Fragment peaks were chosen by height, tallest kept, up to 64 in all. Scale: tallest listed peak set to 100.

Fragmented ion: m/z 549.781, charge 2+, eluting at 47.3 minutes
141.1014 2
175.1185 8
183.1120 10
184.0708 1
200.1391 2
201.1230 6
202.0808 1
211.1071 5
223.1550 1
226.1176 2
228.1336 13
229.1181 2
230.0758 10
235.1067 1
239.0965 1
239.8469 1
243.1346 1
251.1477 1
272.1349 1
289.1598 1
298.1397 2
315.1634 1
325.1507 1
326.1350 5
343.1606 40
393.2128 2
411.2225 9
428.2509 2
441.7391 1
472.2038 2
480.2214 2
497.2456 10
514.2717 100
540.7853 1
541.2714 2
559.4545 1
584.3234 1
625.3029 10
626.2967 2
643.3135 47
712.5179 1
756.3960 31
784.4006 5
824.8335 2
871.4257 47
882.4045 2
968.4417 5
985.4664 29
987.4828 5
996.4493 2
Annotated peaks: 175.1185 [y1 +R], 289.1598 [y2 +N], 514.2717 [y4 +PQ], 643.3135 [y5 +E], 756.3960 [y6 +I], 871.4257 [y7 +D], 985.4664 [y8 +N], 228.1336 [b2 +IN], 343.1606 [b3 +D], 272.1349 [y2-NH3], 497.2456 [y4-NH3], 625.3029 [y5-H2O], 968.4417 [y8-NH3], 211.1071 [b2-NH3], 325.1507 [b3-H2O], 326.1350 [b3-NH3], 200.1391 [a2], 315.1634 [a3], 541.2714 [parent-NH3²⁺], 201.1230 [internal DI-CO], 202.0808 [internal ND-CO], 226.1176 [internal PQ], 229.1181 [internal DI], 230.0758 [internal ND], 243.1346 [internal IE], 472.2038 [internal NDIE]
Peptide call: INDIEPQNR [very strong]
Molecular formula: C45H75N15O17 | Monoisotopic mass: 1097.5465 Da | Explained intensity: 86% | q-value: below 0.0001 | Species: Bdellovibrio bacteriovorus

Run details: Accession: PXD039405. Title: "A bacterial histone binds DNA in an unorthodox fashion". Sample details: organism: Bdellovibrio bacteriovorus; material: cells; extract: whole cell extract; method: Q Exactive, HCD, 120 min gradient. Proteins were subjected to digestion with trypsin. Fragmented using HCD.